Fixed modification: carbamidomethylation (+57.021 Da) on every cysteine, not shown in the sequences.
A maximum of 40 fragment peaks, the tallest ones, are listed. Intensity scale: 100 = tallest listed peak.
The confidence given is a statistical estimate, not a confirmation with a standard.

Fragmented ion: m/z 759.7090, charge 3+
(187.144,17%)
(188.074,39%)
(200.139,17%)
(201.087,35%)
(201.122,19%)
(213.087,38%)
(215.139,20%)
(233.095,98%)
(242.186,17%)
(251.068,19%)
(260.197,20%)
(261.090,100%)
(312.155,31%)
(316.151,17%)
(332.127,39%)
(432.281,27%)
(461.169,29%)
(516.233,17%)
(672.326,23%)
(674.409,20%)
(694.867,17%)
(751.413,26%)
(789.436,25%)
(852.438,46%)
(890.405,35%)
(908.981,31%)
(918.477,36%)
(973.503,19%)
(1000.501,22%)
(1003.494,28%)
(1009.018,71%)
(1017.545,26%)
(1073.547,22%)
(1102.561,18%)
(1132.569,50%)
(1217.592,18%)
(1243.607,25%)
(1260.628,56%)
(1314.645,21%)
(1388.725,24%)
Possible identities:
* MEAEISDLKQDVEDLETALK	0.99
Calculated monoisotopic mass: 2276.1094 Da | Share of listed intensity explained: 71% | Bonds covered: 15 of 19 | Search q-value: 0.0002 | From protein: Myosin motor domain-containing protein (pdam_00004233, A0A3M6UH47) | Observed mass: 2276.105 Da | Residues the ladder does not order: S6-D7, L15-E16, T17-A18, L19-K20
Fragment annotation: 260.197: y(2); 432.281: y(4); 674.409: y(6); 789.436: y(7); 918.477: y(8); 1017.545: y(9); 1132.569: y(10); 1260.628: y(11); 1388.725: y(12); 694.867: y(12)++; 751.413: y(13)++; 852.438: y(15)++; 908.981: y(16)++; 973.503: y(17)++; 1009.018: y(18)++; 1073.547: y(19)++; 261.090: b(2); 332.127: b(3); 461.169: b(4); 242.186: y(2)-H2O; 1243.607: y(11)-NH3; 233.095: a(2); 201.087: internal EA; 201.122: internal IS; 316.151: internal ISD

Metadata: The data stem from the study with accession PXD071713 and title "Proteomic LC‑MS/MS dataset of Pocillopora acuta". Sample source (organism): Pocillopora acuta. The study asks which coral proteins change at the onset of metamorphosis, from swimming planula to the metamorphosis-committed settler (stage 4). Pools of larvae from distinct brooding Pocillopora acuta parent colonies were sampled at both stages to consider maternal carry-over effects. Experimental condition: material: whole larvae (pool of 10); time: planula larva. Proteins were proteolysed with trypsin. The instrument in this experiment was Q Exactive HF; ions were fragmented by HCD.